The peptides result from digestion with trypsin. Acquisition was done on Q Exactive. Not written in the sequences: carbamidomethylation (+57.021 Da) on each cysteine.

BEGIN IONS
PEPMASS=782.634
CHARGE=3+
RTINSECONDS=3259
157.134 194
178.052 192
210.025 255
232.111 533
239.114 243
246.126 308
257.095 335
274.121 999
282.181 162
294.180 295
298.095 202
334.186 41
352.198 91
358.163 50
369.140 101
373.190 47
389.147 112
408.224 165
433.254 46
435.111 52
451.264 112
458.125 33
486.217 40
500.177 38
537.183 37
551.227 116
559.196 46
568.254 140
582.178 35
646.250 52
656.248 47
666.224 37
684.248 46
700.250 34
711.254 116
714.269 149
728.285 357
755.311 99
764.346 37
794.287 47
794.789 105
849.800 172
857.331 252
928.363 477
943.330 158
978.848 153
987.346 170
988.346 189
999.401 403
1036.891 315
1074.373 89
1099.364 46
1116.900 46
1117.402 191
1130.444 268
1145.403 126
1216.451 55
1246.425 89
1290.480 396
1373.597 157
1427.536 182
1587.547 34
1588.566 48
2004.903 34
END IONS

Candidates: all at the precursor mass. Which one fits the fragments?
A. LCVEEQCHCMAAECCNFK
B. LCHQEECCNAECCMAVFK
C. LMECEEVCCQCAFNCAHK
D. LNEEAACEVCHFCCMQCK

Answer A: LCVEEQCHCMAAECCNFK.

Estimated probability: 99%
Peak labels:
| m/z | ion |
|---|---|
| 274.121 | b(2) |
| 928.363 | y(7) |
| 999.401 | y(8) |
| 1290.480 | y(10) |
| 728.285 | y(5) |
| 1036.891 | y(16)^2 |
| 246.126 | a(2) |
| 294.180 | y(2) |
| 1130.444 | y(9) |
| 857.331 | y(6) |
| 298.095 | internal CH |
| 1427.536 | y(11) |
| 849.800 | y(13)-NH3^2 |
| 987.346 | y(15)^2 |
| 408.224 | y(3) |
| 978.848 | y(15)-NH3^2 |
| 714.269 | y(11)^2 |
| 568.254 | y(4) |
| 711.254 | y(5)-NH3 |
| 551.227 | y(4)-NH3 |
| 389.147 | internal CVE |
| 1216.451 | b(9) |
| 435.111 | internal CCN |
| 358.163 | internal VEE |
| 373.190 | b(3) |
| 794.287 | y(12)^2 |
| 1116.900 | y(17)^2 |
| 486.217 | internal VEEQ |
| 500.177 | internal HCMA |
| 582.178 | internal CCNF |
| 1587.547 | y(12) |
| 458.125 | internal CHC |